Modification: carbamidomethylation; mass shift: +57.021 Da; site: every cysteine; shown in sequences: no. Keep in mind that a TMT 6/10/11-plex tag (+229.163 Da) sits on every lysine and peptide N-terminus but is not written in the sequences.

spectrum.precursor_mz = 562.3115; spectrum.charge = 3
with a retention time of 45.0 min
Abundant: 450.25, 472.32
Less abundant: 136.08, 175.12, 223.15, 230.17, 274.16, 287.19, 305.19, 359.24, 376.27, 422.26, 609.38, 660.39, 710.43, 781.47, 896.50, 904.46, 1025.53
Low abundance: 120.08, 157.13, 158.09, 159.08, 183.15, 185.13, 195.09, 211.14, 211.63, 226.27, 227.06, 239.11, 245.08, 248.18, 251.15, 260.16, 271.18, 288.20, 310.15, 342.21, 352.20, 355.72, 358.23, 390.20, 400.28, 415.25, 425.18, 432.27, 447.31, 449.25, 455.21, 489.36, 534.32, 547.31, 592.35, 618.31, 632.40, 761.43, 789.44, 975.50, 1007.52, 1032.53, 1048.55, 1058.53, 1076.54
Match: GYPLEDATHIALR (prob. 99%)
Modifications: only the fixed ones
Chemical formula: C73[13C]4H122N19[15N]O22
Calculated mass: 1683.9147 Da
Error: -1.2 ppm
Bonds covered: 12 of 12
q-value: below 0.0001
Protein: Ganglioside-induced differentiation-associated protein 2 (GDAP2, Q9NXN4)
Organism: Homo sapiens
Order not fixed by the main ion series: none
Peak labels: [(136.08, "imm Y"), (157.13, "int. IA-CO"), (158.09, "y1-NH3"), (175.12, "y1"), (183.15, "int. PL-CO"), (185.13, "int. IA"), (211.14, "int. PL"), (223.15, "int. HI-CO"), (227.06, "int. ED-H2O"), (230.17, "cleaved tag"), (239.11, "int. TH"), (245.08, "int. ED"), (251.15, "int. HI"), (271.18, "y2-NH3"), (287.19, "b1"), (288.20, "y2"), (305.19, "y5++"), (310.15, "int. ATH"), (342.21, "y3-NH3"), (352.20, "int. THI"), (355.72, "y6++"), (359.24, "y3"), (422.26, "a2"), (425.18, "int. DATH"), (450.25, "b2"), (455.21, "int. PLED"), (472.32, "y4"), (547.31, "b3"), (592.35, "y5-NH3"), (609.38, "y5"), (632.40, "a4"), (660.39, "b4"), (710.43, "y6"), (761.43, "a5"), (781.47, "y7"), (789.44, "b5"), (896.50, "y8"), (904.46, "b6"), (975.50, "b7"), (1007.52, "y9-H2O"), (1025.53, "y9"), (1048.55, "a8"), (1058.53, "b8-H2O"), (1076.54, "b8")]

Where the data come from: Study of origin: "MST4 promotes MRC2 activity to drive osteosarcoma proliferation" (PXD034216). Source species: Homo sapiens. Cell pellets lysed in SDT buffer, FASP trypsin digestion, TMT 6-plex labelling, high-pH reverse-phase fractionation, nanoLC C18 separation, Orbitrap data-dependent top10 HCD acquisition in positive mode. Recorded for this sample: strain: SaOS-2; material: osteosarcoma cells; tmt mix: MST4 overexpression and empty vector control, three replicates each. Proteins were subjected to digestion with trypsin. Fragmentation was carried out by HCD, with Orbitrap Fusion as the instrument.